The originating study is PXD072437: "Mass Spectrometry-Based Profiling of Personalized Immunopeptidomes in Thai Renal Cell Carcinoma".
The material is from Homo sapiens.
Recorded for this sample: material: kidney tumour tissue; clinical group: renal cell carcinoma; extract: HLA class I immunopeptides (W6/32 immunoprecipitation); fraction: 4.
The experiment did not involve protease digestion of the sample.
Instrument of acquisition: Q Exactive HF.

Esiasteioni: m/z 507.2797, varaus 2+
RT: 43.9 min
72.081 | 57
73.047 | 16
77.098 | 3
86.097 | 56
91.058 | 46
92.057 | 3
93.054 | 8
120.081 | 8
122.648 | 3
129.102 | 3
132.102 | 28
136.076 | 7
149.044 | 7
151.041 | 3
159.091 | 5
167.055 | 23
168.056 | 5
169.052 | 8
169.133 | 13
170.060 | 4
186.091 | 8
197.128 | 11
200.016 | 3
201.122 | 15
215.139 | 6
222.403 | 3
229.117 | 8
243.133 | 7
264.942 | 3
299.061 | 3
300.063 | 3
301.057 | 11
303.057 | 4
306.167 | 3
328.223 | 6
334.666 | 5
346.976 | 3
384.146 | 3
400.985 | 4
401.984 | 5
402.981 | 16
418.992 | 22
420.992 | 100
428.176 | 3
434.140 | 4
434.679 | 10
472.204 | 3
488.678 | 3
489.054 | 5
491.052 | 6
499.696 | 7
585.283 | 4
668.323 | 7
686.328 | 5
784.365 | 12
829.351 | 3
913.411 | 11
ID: LENDITPVL
P(correct): 98%
Close rivals: none found
Molecular formula: C45H76N10O16; Explained intensity: 28%; Bonds covered: 5 of 8; Protein: E3 ubiquitin-protein ligase SMURF1 (SMURF1, Q9HCE7)
Peaks accounted for:
72.081,imm V
86.097,imm L/I
132.102,y1
215.139,a2
243.133,b2
328.223,y3
472.204,b4
585.283,b5
668.323,b6-H2O
686.328,b6